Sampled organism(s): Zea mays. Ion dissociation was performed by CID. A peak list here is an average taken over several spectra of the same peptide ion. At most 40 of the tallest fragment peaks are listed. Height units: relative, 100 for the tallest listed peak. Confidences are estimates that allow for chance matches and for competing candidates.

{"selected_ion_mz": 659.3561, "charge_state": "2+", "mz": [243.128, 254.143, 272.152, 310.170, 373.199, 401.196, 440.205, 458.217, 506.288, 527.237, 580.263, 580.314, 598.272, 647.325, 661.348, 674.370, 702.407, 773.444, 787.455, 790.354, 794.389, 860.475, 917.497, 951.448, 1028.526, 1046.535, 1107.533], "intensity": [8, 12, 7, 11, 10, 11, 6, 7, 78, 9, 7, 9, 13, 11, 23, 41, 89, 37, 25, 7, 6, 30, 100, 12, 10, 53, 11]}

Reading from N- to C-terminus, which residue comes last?
Residue: lysine (K).

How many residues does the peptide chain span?
13 residues in total.

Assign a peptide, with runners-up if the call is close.
ASLEGSAPVPVYK
Certainty: secure

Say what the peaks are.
{"y2": 310.170, "y4": 506.288, "y6": 702.407, "y7": 773.444, "y8": 860.475, "y9": 917.497, "y10": 1046.535, "y11²⁺": 580.314, "b3": 272.152, "b4": 401.196, "b5": 458.217, "y10-H2O": 1028.526, "b3-H2O": 254.143, "b5-H2O": 440.205, "b6-H2O": 527.237, "b7-H2O": 598.272, "b9-H2O": 794.389, "a4": 373.199, "internal-LE": 243.128}

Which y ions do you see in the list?
y2, y4, y6, y7, y8, y9, y10 and y11.